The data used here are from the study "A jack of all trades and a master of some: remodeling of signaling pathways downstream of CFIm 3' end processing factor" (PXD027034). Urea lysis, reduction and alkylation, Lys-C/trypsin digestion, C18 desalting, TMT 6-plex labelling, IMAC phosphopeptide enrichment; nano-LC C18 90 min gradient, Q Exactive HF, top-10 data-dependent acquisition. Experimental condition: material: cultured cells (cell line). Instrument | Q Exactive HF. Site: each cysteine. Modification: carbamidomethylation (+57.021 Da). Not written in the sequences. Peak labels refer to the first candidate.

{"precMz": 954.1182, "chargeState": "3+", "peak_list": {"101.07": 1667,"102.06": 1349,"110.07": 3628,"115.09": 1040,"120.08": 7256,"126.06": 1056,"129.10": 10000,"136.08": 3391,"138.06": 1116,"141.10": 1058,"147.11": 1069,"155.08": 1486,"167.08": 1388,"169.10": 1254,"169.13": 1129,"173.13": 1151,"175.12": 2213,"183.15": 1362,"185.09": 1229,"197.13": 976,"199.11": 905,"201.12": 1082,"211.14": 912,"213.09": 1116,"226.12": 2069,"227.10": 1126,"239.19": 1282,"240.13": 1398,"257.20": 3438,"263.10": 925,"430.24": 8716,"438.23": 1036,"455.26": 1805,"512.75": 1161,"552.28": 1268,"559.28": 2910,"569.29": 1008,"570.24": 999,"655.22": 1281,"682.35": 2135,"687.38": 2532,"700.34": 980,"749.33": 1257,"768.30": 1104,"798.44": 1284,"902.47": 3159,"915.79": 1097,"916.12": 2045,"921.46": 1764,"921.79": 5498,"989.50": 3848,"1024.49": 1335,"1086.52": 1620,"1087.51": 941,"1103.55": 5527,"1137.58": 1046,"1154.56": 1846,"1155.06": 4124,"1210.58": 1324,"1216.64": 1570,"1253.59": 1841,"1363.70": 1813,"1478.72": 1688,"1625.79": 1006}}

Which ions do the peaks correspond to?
{"175.12": "y1", "430.24": "y4", "559.28": "y5", "687.38": "y6", "902.47": "y8", "989.50": "y9", "1103.55": "y10", "552.28": "y10 2+", "1216.64": "y11", "1363.70": "y12", "682.35": "y12 2+", "1478.72": "y13", "1625.79": "y14", "1154.56": "y20 2+", "257.20": "b2", "129.10": "b2 2+", "749.33": "b12 2+", "1086.52": "y10-NH3", "1210.58": "y21-NH3 2+", "1253.59": "y22-H3PO4 2+", "239.19": "b2-H2O", "455.26": "b4-H3PO4", "1024.49": "b9-H3PO4", "512.75": "b9-H3PO4 2+", "1137.58": "b10-H3PO4", "569.29": "b10-H3PO4 2+", "700.34": "b12-H3PO4 2+", "921.46": "parent-H3PO4 3+", "185.09": "int(PD-CO)", "199.11": "int(PT)", "213.09": "int(PD)", "227.10": "int(EP)", "263.10": "int(FD)", "570.24": "int(PDDEL)", "101.07": "immonium Q", "102.06": "immonium E", "120.08": "immonium F", "921.79": "parent-H3PO4 3+ iso1", "1087.51": "y10-NH3 iso1", "1155.06": "y20 2+ iso1"}

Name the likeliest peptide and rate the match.
KKS(ph)EPDDELLFDFLNSSQKEPTGR 0.99

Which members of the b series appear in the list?
b2 and b12.